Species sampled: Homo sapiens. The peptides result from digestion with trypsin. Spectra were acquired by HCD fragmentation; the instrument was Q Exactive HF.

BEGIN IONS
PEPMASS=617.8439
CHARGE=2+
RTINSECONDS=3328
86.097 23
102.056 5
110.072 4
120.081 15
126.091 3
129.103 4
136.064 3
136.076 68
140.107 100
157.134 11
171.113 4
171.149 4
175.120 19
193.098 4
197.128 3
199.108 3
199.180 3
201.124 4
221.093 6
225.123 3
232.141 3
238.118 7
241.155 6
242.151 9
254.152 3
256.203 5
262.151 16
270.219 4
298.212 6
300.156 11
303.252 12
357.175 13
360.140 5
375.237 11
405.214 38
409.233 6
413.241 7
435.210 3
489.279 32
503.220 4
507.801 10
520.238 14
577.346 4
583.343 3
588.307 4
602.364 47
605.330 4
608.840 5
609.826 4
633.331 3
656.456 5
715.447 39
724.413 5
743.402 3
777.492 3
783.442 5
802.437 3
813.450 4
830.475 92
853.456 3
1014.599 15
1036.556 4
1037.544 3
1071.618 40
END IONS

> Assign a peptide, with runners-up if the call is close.
YGK[Propionyl]DLLNLSR - 90%

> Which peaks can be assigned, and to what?
y7 830.475, imm. Y 136.076, y5 602.364, y9 1071.618, y6 715.447, b3 405.214, y4 489.279, imm. L/I 86.097, y1 175.120, y2 262.151, y8 1014.599, b4 520.238, y3 375.237, K[Propionyl]D internal 300.156, y8^2 507.801, GK[Propionyl] internal 242.151, K[Propionyl]DL internal 413.241, b2 221.093, p-18^2 608.840, LS internal 201.124, a2 193.098, b4-17 503.220, a5 605.330, y7-17 813.450, b5 633.331

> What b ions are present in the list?
b2, b3, b4 and b5.